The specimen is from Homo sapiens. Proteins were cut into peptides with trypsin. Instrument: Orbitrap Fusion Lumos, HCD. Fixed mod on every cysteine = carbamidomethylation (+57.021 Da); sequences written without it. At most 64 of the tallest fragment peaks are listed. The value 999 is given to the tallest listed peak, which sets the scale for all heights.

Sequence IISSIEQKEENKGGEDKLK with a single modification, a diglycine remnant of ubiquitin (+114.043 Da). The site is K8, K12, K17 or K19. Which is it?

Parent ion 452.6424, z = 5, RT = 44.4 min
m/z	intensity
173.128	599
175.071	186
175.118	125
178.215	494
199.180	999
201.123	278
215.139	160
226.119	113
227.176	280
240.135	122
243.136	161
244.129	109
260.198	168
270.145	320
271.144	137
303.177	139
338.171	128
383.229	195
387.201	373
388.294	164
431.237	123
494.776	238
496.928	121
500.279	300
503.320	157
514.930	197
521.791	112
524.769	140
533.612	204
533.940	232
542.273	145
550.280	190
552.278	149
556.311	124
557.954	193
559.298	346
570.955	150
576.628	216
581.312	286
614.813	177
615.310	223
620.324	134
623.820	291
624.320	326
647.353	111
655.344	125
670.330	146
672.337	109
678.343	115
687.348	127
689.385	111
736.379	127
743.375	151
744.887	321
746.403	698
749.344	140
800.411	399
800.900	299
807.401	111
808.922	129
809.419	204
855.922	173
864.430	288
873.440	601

Compatible with y10^2 at 559.298 and y11^2 at 623.820: K8. Not compatible: K12. The modification must be on K8, not on K17, to fit y3 at 388.294, y10^2 at 559.298 and y11^2 at 623.820. Fits K8, not K19: y2 at 260.198, y10^2 at 559.298 and y11^2 at 623.820. The peptide is IISSIEQK[+114.0429]EENKGGEDKLK, with the modification on K8.

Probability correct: 98%
Peak assignments: 260.198 is y2 +LK; 388.294 is y3 +K; 503.320 is y4 +D; 689.385 is y6 +GE; 746.403 is y7 +G; 494.776 is y9^2 +NK; 559.298 is y10^2 +E; 623.820 is y11^2 +E; 744.887 is y12^2 +K[+114.0429]; 496.928 is y12^3; 808.922 is y13^2 +Q; 873.440 is y14^2 +E; 620.324 is y15^3 +I; 678.343 is y17^3 +SS; 227.176 is b2 +II; 614.813 is y11-H2O^2; 615.310 is y11-NH3^2; 736.379 is y12-NH3^2; 800.411 is y13-NH3^2; 864.430 is y14-H2O^2; 383.229 is b4-H2O; 199.180 is a2; 173.128 is int. IS-CO; 175.071 is int. SS; 201.123 is int. IS; 215.139 is int. IE-CO; 243.136 is int. IE; 244.129 is int. DK; 624.320 is y11^2 M+1; 809.419 is y13^2 M+1